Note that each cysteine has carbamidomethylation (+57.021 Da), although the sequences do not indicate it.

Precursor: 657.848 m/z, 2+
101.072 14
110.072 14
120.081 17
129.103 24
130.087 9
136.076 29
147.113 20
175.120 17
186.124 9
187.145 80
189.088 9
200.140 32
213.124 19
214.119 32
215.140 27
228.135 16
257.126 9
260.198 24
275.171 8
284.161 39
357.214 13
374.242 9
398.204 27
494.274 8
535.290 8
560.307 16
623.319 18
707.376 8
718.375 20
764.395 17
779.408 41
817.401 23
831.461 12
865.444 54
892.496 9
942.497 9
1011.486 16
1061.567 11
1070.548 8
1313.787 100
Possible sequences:
1. NLQQITNDLQK (90%)
Modifications: none
Molecular formula: C55H95N17O20
Theoretical neutral mass: 1313.6939 Da
Intensity explained: 20%
Bonds covered: 5 of 10
Protein's organism: Sordaria macrospora
Neutral mass: 1313.681 Da
Stretches of unproven order: N1-L2, T6-L9
Ion assignments:
* 101.072 = immonium Q
* 129.103 = y1-H2O
* 130.087 = y1-NH3
* 147.113 = y1
* 200.140 = a2
* 228.135 = b2
* 275.171 = y2
* 535.290 = y9-H2O++
* 718.375 = y6
* 831.461 = y7
* 942.497 = y8-NH3
* 1070.548 = y9-NH3

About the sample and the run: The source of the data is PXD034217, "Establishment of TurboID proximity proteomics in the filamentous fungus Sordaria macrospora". Taxon: Sordaria macrospora. Experimental condition: material: mycelium; medium: Sordaria Westergaard's medium with 50 nM biotin and 40 mg/L arginine; time: 4 days growth; treatment: biotin boost 10 µM, 30 min; extract: biotin affinity purification (Strep-Tactin). Proteins were proteolysed with trypsin. Tandem mass spectra were obtained on Q Exactive HF. Peaks come from MaxQuant's processed lists, in which most multiply charged fragments are given as 1+.